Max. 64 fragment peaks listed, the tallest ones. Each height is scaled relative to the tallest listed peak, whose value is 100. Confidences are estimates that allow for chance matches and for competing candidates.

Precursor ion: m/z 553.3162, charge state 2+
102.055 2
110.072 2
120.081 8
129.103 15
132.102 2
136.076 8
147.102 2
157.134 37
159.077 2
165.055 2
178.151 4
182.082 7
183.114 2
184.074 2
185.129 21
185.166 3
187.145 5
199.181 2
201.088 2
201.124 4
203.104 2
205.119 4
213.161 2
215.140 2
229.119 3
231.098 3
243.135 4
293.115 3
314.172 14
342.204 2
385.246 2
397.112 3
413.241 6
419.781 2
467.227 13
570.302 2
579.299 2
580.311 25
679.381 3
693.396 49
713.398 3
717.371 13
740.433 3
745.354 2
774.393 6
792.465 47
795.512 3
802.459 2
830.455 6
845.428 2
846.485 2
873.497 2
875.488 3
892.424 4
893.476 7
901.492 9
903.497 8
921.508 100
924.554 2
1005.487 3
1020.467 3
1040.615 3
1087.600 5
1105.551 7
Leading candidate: AIEVLIREY (prob. 0.99)
Molecular formula: C51H84N12O15 | Intensity explained: 70% | Backbone bonds with an ion: 7 of 8 | Protein's organism: Homo sapiens | Order not fixed by the main ion series: A1-I2
Interpreted peaks:
m/z 102.055: E immonium
m/z 136.076: Y immonium
m/z 157.134: a2
m/z 182.082: y1
m/z 185.129: b2
m/z 185.166: int(VL-28)
m/z 201.124: int(EV-28)
m/z 213.161: int(VL)
m/z 215.140: int(IE-28)
m/z 229.119: int(EV)
m/z 243.135: int(IE)
m/z 293.115: y2-18
m/z 314.172: b3
m/z 342.204: int(IEV)
m/z 385.246: a4
m/z 413.241: b4
m/z 467.227: y3
m/z 580.311: y4
m/z 693.396: y5
m/z 792.465: y6
m/z 795.512: b7
m/z 903.497: y7-18
m/z 921.508: y7
m/z 924.554: b8

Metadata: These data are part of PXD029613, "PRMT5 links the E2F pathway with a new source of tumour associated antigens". Sample organism: Homo sapiens. Experimental condition: strain: HCT116; material: colon cancer cells. Enzyme: none (no digestion step). The mass spectrometer used for acquisition was Orbitrap Fusion Lumos.